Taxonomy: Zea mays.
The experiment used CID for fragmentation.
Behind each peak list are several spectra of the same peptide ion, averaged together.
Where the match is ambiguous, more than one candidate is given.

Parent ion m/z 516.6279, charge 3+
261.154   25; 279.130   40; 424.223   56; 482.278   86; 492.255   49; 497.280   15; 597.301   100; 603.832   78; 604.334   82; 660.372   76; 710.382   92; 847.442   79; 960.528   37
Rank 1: DLLFVLHLDGHLR
Match confidence: 0.99
Modifications: none
Chemical formula: C72H114N20O18
Calculated mass: 1546.8620 Da
Explained intensity: 89%
Bond coverage: 7 of 12
Order not fixed by the main ion series: D1-L2, F4-V5, G10-R13
Labelled peaks:
mz,ion
597.30,y5
710.38,y6
482.28,y4
604.33,y10^2 isotope
847.44,y7
603.83,y10^2
660.37,y11^2
424.22,y7^2
960.53,y8
261.15,internal LF
497.28,internal FVLH